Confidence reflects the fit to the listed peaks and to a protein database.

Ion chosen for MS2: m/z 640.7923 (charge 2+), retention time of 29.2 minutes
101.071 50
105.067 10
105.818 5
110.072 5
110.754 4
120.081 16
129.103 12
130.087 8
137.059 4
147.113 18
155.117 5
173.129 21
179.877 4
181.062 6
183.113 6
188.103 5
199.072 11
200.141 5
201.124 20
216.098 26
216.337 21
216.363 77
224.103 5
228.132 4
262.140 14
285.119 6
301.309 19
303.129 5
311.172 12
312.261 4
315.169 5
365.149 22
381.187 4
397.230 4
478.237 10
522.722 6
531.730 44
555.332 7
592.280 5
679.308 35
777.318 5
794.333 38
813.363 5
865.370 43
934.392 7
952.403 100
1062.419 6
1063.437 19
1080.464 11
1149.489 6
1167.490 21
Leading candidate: LSQSADSNLCDK, probability 99%
Theoretical neutral mass: 1279.5714 Da | Explained intensity: 71% | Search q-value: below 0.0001 | Protein match: Armadillo repeat-containing protein 8 (Armc8, Q9DBR3) | Protein positions: 652-663
Peaks accounted for:
101.071  immonium Q
129.103  y1-H2O
130.087  y1-NH3
147.113  y1
173.129  a2
183.113  b2-H2O
188.103  int(SQ-CO)
201.124  b2
216.098  int(SQ)
262.140  y2
285.119  int(SQS-H2O)
303.129  int(SQS)
311.172  b3-H2O
315.169  int(SNL)
365.149  y3
478.237  y4
531.730  y10-H2O²⁺
592.280  y5
679.308  y6
777.318  y7-NH3
794.333  y7
865.370  y8
934.392  y9-H2O
952.403  y9
1063.437  y10-NH3
1080.464  y10
1149.489  y11-H2O
1167.490  y11

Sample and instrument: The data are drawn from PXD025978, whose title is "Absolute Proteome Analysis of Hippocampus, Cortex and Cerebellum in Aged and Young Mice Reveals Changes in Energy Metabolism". The sample was sourced from Mus musculus. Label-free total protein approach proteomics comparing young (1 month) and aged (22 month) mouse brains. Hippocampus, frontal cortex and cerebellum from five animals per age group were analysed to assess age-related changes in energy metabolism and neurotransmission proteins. Sample details: strain: C57BL/10J; extract: SDS lysate, MED FASP LysC and trypsin digest. Protease used: trypsin. Spectra were recorded on Q Exactive HF using HCD fragmentation.